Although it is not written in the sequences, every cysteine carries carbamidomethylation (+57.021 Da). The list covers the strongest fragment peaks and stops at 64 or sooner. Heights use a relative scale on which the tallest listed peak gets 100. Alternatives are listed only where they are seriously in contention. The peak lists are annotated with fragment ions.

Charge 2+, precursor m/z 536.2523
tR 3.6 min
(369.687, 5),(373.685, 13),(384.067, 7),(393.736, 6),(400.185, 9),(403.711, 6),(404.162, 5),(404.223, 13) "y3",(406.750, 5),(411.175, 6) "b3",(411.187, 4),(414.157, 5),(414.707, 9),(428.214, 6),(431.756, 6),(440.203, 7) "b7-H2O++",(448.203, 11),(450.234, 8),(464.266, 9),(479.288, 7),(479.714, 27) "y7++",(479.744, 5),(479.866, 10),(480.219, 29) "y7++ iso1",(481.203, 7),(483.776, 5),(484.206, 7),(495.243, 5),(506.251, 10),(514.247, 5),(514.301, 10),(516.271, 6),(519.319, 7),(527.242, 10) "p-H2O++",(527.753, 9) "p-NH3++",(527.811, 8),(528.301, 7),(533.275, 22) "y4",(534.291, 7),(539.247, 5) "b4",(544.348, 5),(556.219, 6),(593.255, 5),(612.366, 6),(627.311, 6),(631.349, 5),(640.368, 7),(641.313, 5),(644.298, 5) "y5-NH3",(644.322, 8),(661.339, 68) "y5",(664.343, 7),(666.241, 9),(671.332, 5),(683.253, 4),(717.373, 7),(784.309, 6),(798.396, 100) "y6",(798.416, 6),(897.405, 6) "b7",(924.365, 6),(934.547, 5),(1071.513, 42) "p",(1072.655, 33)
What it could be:
* ICHQEQTR, probability 99%
Mods: only the fixed ones | Theoretical neutral mass: 1070.4927 Da | Precursor mass error: -2.5 ppm | Explained intensity: 49% | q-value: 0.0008 | Observed mass: 1070.490 Da | Order not fixed by the main ion series: Q6-T7

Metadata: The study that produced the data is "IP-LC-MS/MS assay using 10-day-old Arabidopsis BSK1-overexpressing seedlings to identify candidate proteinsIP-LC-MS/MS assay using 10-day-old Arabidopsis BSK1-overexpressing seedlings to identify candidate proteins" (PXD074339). organism=Arabidopsis thaliana. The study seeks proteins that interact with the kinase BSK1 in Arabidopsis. Recorded for this sample: material: seedlings; time: 10 days; extract: anti-GFP immunoprecipitation. enzyme=trypsin. These are CID spectra acquired on timsTOF Pro.